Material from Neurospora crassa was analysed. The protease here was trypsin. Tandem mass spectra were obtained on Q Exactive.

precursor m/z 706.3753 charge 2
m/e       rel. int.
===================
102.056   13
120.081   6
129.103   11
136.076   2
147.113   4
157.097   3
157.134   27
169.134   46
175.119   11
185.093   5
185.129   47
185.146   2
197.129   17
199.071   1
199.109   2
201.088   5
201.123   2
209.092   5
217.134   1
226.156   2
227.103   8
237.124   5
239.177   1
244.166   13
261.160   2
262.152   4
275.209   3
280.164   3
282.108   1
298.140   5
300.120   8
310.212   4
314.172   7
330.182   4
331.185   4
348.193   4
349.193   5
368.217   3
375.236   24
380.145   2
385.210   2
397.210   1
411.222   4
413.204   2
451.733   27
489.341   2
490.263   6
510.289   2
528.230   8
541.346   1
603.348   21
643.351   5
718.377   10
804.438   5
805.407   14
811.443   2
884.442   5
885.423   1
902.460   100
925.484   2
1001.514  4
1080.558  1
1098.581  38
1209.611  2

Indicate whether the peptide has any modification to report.
No, none.

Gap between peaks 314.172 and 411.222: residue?
Here the gap is 97.050, a match for proline (P) with its residue mass of 97.053.

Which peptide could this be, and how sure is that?
LAEPVPSDIDISR [99%]

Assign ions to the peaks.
{"102.056": "imm(E)", "157.097": "internal PS-CO", "157.134": "a2", "169.134": "internal PV-CO", "175.119": "y1", "185.093": "internal PS", "185.129": "b2", "197.129": "internal PV", "199.109": "internal EP-CO", "201.088": "internal AE", "201.123": "internal IS", "209.092": "internal EP-H2O", "227.103": "internal EP", "262.152": "y2", "282.108": "internal PSD-H2O", "298.140": "internal AEP", "300.120": "internal PSD", "314.172": "b3", "375.236": "y3", "397.210": "internal AEPV", "411.222": "b4", "413.204": "internal PSDI", "451.733": "y8++", "490.263": "y4", "510.289": "b5", "528.230": "internal PSDID", "603.348": "y5", "718.377": "y6", "805.407": "y7", "884.442": "y8-H2O", "902.460": "y8", "1098.581": "y10", "1209.611": "y11-H2O"}

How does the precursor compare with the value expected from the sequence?
A theoretical m/z of 706.3750 puts the error at +0.4 ppm.

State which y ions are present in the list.
y1, y2, y3, y4, y5, y6, y7, y8 and y10.